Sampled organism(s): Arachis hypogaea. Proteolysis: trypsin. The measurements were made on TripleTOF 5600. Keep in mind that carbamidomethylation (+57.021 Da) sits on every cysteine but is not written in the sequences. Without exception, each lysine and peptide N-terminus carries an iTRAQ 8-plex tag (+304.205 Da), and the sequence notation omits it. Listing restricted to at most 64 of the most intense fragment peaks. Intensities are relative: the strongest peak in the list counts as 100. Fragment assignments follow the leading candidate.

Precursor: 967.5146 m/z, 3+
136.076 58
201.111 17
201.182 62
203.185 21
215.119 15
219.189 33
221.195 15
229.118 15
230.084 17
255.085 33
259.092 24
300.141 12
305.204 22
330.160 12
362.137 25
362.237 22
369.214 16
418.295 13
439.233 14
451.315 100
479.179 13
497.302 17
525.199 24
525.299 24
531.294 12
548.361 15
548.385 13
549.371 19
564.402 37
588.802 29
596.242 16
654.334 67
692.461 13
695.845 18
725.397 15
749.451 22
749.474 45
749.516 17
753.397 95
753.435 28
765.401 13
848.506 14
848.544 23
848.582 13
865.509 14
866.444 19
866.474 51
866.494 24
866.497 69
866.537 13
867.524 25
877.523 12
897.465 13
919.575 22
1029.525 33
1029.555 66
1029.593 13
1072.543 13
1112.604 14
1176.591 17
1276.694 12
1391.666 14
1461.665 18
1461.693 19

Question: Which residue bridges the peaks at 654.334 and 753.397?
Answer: They sit 99.063 apart, and that matches valine (V) (residue mass 99.068).

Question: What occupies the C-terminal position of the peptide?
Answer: Lysine, symbol K.

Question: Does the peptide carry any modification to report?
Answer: Yes. Present: oxidation on M7.

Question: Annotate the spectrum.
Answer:
y1 451.315
b4 753.397
b3 654.334
b6 1029.555
immonium Y 136.076
y4 749.474
y2 564.402
internal M[Oxidation]VD 362.137
b2 525.299
internal YM[Oxidation]VD 525.199
b5 866.494
y5 848.544
y6 919.575
b1 362.237
a2 497.302
b7 1176.591
internal DEYA 479.179
y3 692.461

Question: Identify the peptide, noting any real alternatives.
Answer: GYEVLYM[Oxidation]VDAIDEYAVGQLK - 0.99

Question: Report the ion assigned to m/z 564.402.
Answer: That peak, m/z 564.402, is y2: the last 2 residues (LK), charge 1+.

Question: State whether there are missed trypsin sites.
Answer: Missed cleavages: none.